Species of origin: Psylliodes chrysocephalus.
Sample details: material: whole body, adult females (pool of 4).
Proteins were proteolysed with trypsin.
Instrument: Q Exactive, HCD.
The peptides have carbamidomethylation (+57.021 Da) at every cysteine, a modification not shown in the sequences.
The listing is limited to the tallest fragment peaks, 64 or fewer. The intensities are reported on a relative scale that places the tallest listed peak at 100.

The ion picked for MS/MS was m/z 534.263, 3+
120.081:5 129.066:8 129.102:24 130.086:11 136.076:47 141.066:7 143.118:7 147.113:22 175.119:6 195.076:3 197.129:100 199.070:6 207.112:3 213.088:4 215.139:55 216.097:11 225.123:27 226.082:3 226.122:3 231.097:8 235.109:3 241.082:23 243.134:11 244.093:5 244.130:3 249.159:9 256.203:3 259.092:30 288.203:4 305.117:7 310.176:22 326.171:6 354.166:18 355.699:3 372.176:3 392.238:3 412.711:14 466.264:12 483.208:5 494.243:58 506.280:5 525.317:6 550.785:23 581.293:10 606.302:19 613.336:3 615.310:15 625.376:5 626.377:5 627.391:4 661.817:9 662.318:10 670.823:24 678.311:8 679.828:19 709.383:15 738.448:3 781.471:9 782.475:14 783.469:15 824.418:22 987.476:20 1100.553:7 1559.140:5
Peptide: ELEEIYDKDGVYK 0.99
Molecular formula: C72H109N15O26 | Calculated monoisotopic mass: 1599.7668 Da | Share of listed intensity explained: 65% | From protein: Uncharacterized protein (PSYICH_LOCUS5071, A0A9P0CP93) | Position in protein: 101-113 | Measured neutral mass: 1599.767 Da | Order not shown by the fragments: E1-L2, G10-V11
Marked peaks:
y1: 147.113
y2: 310.176
y4: 466.264
y5: 581.293
y6: 709.383
y7: 824.418
y7(2+): 412.711
y8: 987.476
y8(2+): 494.243
y9: 1100.553
y9(2+): 550.785
y10(2+): 615.310
y11(2+): 679.828
b2: 243.134
b3: 372.176
y1-18: 129.102
y1-17: 130.086
y10-18(2+): 606.302
y11-18(2+): 670.823
b2-18: 225.123
b3-18: 354.166
b4-18: 483.208
a2: 215.139
int(EE-28): 231.097
int(EE-18): 241.082
int(DK): 244.130
int(EE): 259.092
immonium Y: 136.076